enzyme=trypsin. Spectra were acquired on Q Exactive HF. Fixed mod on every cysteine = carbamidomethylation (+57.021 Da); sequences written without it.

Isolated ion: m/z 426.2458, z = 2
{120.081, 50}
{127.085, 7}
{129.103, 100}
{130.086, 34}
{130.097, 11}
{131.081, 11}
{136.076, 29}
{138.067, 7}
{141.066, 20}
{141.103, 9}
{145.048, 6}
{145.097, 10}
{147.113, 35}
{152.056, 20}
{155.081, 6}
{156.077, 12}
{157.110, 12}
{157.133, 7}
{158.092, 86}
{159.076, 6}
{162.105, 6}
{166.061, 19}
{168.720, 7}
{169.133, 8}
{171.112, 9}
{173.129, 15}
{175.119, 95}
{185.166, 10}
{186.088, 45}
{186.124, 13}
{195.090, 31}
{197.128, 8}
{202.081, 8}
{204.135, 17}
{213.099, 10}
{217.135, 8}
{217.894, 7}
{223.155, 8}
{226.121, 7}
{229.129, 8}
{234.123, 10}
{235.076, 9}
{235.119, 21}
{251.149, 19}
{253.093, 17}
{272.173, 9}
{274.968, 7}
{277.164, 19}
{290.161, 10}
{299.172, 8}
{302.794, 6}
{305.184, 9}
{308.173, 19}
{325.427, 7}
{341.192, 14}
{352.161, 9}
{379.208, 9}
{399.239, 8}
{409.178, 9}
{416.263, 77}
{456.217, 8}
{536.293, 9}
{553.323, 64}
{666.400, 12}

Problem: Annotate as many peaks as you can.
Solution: y1+ +R at 175.119 | y4+ +GLA at 416.263 | y5+ +H at 553.323 | y5++ at 277.164 | y6+ +I at 666.400 | b2+ +NA at 186.088 | b3+ +I at 299.172 | y1-H2O+ at 157.110 | y2-NH3+ at 229.129 | y4-NH3+ at 399.239 | y5-NH3+ at 536.293 | a2+ at 158.092 | internal IHG at 308.173 | internal AIHG at 379.208

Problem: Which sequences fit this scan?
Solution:
#1 NAIHGLAR	90%

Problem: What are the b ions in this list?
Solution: b2 and b3.

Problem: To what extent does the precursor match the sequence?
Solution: Theory gives m/z 426.2459; the error is then -0.3 ppm.